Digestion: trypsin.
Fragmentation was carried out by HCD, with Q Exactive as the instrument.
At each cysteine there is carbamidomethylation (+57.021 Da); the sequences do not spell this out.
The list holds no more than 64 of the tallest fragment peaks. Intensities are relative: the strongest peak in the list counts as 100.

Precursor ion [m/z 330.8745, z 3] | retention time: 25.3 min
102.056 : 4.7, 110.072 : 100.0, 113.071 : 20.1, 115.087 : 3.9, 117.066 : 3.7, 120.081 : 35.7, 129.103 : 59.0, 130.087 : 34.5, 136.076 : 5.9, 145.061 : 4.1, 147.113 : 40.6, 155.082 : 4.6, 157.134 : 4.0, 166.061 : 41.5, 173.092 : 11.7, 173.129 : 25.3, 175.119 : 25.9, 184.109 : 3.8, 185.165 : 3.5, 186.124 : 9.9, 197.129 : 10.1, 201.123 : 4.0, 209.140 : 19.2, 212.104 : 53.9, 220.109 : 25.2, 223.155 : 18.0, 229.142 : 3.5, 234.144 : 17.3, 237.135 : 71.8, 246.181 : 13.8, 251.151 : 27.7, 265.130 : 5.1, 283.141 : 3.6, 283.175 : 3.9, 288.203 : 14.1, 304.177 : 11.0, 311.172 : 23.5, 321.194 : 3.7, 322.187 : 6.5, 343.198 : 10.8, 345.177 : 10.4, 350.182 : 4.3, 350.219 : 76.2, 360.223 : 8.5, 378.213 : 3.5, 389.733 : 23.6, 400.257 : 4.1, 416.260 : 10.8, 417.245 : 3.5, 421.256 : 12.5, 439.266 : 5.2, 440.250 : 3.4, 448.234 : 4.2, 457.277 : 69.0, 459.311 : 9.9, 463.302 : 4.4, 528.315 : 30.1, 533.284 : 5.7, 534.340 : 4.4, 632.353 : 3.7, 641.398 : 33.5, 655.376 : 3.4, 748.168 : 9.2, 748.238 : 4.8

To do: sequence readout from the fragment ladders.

The precursor m/z of 330.8745 at charge 3+ translates to a neutral mass of 989.602 Da.

y series, C-terminal end first, starting from the mass of water plus a proton (19.018):
y1 147.113: +128.095 = K
y2 246.181: +99.068 = V
y3 360.223: +114.042 = N
y4 457.277: +97.054 = P
y5 528.315: +71.038 = A
y6 641.398: +113.083 = L/I
Step from the last y ion to MH+: 349.21 = a gap, not read here

b ions, from the N-terminus, starting at a proton (1.007):
b 350.219: +349.212 = a gap, not read here
b 463.302: +113.083 = L/I
b 534.340: +71.038 = A

The steps fix (349.212 Da)LAPNVK, where a mass stands for residues that they leave open. L = Leu or Ile.

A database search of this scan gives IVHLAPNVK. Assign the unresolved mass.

349.212 Da is IVH, whose residues add up to 349.211.
Whole peptide: calculated 989.602 Da, measured 989.602.

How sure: high
Annotation: 147.113 = y1, 246.181 = y2, 360.223 = y3, 457.277 = y4, 229.142 = y4^2+, 528.315 = y5, 641.398 = y6, 389.733 = y7^2+, 439.266 = y8^2+, 350.219 = b3, 463.302 = b4, 534.340 = b5, 129.103 = y1-H2O, 130.087 = y1-NH3, 343.198 = y3-NH3, 440.250 = y4-NH3, 185.165 = a2, 184.109 = int. PN-CO, 209.140 = int. VH-CO, 212.104 = int. PN, 223.155 = int. HL-CO, 237.135 = int. VH, 251.151 = int. HL, 283.141 = int. APN, 311.172 = int. PNV, 322.187 = int. HLA, 421.256 = int. VHLA, 110.072 = H immonium